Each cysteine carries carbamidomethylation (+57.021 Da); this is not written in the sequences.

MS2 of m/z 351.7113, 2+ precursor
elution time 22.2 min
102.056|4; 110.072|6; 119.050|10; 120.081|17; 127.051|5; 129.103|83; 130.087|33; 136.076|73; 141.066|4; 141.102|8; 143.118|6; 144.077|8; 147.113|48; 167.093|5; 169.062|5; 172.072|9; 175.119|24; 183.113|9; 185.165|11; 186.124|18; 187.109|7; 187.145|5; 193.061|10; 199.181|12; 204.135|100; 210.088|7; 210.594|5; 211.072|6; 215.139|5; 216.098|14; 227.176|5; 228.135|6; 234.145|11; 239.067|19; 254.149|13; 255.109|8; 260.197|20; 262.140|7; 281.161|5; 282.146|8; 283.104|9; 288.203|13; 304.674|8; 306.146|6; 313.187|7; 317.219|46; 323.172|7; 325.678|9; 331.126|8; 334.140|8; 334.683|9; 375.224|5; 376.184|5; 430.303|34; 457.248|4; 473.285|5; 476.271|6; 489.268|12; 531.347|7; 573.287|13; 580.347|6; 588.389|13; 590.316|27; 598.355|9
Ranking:
* NGTLIGK | secure, 99%
Chemical formula: C30H55N9O10 | Precursor error: +1.2 ppm | Backbone bonds with an ion: 5 of 6 | Taxon: Clostridioides difficile | Residues whose order the peaks leave open: N1-G2
Peak assignments:
  147.113 y1
  204.135 y2
  317.219 y3
  430.303 y4
  531.347 y5
  172.072 b2
  129.103 y1-H2O
  130.087 y1-NH3
  186.124 y2-H2O
  187.109 y2-NH3
  255.109 b3-H2O
  144.077 a2

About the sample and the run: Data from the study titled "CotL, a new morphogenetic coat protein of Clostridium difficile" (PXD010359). Sample: Clostridioides difficile 630. Experimental condition: strain: 630; material: spores; extract: total spore proteins, urea 8 M. Enzymatic digestion was performed using trypsin. Peptides were fragmented with HCD and the spectra were recorded on Q Exactive HF.